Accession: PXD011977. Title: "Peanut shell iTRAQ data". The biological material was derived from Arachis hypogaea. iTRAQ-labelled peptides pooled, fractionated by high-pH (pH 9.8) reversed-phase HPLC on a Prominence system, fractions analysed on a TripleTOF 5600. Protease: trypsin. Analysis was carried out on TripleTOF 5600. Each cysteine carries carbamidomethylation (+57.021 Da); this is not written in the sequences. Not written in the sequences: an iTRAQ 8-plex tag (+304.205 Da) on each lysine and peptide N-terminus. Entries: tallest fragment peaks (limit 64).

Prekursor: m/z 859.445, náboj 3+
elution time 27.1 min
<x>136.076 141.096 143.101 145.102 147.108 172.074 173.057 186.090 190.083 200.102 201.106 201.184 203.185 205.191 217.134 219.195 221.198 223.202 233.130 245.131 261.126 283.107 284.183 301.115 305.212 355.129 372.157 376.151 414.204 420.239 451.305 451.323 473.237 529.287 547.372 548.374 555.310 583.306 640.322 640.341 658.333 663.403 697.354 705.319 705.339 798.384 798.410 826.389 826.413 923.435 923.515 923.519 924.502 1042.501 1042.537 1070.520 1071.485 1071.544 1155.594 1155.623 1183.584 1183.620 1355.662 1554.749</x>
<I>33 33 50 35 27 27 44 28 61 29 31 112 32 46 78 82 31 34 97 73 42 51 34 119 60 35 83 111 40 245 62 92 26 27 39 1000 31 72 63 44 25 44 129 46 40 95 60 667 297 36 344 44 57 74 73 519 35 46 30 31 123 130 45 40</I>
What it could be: {"DYGGEPFIDGQAVPYDPK": "secure"}
Neutral mass: 2575.313 Da
Residues the ladder does not order: D9-G10, Q11-A12, P14-Y15
Ions assigned:
548.374 → y2
826.389 → b5
1070.520 → b7
923.515 → y5
420.239 → b1
697.354 → b4
1183.584 → b8
301.115 → internal-DGQ
376.151 → internal-PYD
233.130 → internal-PY-CO
451.323 → y1
217.134 → internal-PF-CO
245.131 → internal-PF
583.306 → b2
640.322 → b3
305.212 → intact tag
1355.662 → b10
663.403 → y3
173.057 → internal-DG
261.126 → internal-PY
1554.749 → b12
923.435 → b6
136.076 → immonium Y
555.310 → a2
186.090 → internal-GQ